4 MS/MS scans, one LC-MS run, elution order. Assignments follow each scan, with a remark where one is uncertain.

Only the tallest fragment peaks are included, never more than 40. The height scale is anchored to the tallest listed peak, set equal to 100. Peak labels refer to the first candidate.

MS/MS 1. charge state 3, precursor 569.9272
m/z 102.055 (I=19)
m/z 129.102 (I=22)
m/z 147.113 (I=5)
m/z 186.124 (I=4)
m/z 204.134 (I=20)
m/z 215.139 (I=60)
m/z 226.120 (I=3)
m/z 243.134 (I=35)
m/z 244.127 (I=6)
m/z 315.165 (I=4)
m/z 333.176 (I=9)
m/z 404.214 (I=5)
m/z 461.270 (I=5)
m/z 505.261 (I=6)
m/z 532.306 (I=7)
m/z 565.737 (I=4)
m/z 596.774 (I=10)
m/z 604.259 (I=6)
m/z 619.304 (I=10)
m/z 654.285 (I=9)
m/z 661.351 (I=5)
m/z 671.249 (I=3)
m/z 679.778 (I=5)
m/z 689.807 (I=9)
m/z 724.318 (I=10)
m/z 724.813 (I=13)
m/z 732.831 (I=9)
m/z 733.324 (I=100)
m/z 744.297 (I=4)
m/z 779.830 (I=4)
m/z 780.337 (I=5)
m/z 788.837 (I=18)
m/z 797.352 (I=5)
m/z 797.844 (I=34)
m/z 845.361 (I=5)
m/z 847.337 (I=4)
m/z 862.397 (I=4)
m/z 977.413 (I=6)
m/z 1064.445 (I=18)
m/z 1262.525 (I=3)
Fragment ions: immonium E (102.055), y1-H2O (129.102), y1 (147.113), y2-H2O (186.124), y2 (204.134), a2 (215.139), b2 (243.134), y5-H2O^2 (244.127), y3-H2O (315.165), y3 (333.176), y4 (404.214), y5 (505.261), y11^2 (596.774), y6 (619.304), y12^2 (654.285), y13^2 (689.807), y14-H2O^2 (724.318), y14-NH3^2 (724.813), y14^2 (733.324), y15-H2O^2 (788.837), y15^2 (797.844), y8-NH3 (845.361), y8 (862.397), y9 (977.413), y10 (1064.445)
Interpretation: LESADKSDQN(deam)NTAEGK
Confidence: 0.80
Lower-ranked matches: LESADKSDQ(deam)NNTAEGK 0.15
The fragments leave the site open.

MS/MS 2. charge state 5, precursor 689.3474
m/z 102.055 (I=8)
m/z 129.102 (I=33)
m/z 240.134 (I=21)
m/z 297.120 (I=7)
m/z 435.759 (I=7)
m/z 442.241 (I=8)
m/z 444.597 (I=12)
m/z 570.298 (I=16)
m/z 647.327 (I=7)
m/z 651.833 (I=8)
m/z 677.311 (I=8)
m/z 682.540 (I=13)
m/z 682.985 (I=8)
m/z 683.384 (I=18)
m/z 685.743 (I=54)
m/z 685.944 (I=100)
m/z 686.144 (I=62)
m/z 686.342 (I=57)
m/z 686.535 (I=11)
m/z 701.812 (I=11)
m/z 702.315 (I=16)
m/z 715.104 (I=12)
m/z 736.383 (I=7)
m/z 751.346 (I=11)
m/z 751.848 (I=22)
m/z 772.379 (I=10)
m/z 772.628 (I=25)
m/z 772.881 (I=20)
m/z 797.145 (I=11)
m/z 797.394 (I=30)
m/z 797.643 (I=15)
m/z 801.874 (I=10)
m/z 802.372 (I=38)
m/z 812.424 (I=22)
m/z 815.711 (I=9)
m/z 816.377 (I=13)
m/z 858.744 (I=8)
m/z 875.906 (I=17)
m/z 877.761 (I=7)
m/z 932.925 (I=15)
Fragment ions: a1 (102.055), y1-H2O (129.102), b2-H2O (240.134), y4 (442.241), y5 (570.298), y6 (683.384), prec-H2O^5 (685.743), prec-NH3^5 (685.944), prec-NH3^5+i (686.144), prec-NH3^5+2i (686.342), b14^2 (736.383), y7 (812.424), y22^3 (815.711), b22^3 (816.377), b24^3 (877.761)
Interpretation: EKVTEVALKGEGTEEAEC(cam)KKDDALELQSHAK
Confidence: 0.60
Lower-ranked matches: nothing close

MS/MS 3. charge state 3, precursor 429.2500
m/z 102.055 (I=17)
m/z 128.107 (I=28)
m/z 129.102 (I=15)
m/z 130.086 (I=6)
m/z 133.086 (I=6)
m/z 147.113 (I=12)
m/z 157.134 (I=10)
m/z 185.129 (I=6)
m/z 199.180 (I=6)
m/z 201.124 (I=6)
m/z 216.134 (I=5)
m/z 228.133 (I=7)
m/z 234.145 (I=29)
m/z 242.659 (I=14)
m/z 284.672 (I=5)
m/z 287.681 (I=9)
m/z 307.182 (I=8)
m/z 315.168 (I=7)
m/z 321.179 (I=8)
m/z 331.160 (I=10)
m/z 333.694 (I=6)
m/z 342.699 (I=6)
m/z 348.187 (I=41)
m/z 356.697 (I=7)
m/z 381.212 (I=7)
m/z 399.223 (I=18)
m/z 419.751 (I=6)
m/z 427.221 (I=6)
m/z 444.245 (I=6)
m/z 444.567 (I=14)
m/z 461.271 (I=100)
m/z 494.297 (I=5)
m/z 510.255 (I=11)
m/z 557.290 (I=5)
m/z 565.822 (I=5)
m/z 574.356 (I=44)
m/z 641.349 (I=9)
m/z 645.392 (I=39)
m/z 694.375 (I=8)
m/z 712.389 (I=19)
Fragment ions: immonium E (102.055), a1 (128.107), y1-H2O (129.102), y1-NH3 (130.086), y1 (147.113), int AL-CO (157.134), int AL (185.129), y2-H2O (216.134), int LN (228.133), y2 (234.145), y5^2 (287.681), int LNS (315.168), b5^2 (321.179), y3-NH3 (331.160), y3 (348.187), b6^2 (356.697), b3-H2O (381.212), b3 (399.223), y4-NH3 (444.245), y4 (461.271), b4-H2O (494.297), y10^2 (565.822), y5 (574.356), b5 (641.349), y6 (645.392), b6-H2O (694.375), b6 (712.389)
Interpretation: (ac)-LKDLEALLNSK
Confidence: 0.99
Lower-ranked matches: nothing close

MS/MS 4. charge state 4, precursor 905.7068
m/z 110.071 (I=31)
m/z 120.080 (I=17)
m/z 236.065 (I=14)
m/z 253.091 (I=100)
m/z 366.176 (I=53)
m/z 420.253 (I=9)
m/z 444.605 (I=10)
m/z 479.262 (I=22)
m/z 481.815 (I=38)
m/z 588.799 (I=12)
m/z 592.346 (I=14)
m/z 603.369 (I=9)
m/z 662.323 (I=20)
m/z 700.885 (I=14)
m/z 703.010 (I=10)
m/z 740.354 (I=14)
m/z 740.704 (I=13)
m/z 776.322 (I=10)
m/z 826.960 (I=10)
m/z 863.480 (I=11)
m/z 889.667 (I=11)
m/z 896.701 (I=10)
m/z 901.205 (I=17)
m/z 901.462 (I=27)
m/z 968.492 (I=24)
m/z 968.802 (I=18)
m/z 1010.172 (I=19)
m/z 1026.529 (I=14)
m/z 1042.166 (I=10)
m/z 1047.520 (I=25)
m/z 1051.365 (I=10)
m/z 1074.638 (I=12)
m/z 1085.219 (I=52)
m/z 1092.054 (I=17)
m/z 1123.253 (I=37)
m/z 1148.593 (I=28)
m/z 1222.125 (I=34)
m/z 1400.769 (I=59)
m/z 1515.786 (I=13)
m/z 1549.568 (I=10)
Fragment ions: immonium H (110.071), immonium F (120.080), b2 (253.091), b3 (366.176), b4 (479.262), b10^2 (588.799), b5 (592.346), y5 (603.369), b11^2 (662.323), y12^2 (700.885), b20^3 (740.354), prec-NH3^4 (901.205), prec-NH3^4+i (901.462), b8 (968.492), y19^2 (1026.529), y28^3 (1047.520), y29^3 (1085.219), y20^2 (1092.054), y21^2 (1148.593), y22^2 (1222.125), y12 (1400.769), y13 (1515.786)
Interpretation: DHILLFNDAHFLMASLGAHDPQTTQELLTTLR picked at isotope +1
Confidence: 0.85
Lower-ranked matches: nothing close

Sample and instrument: The biological material was derived from Homo sapiens. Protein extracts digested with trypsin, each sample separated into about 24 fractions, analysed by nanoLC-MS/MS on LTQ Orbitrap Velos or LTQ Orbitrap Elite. Protein cleavage by trypsin. The spectra were recorded with HCD fragmentation.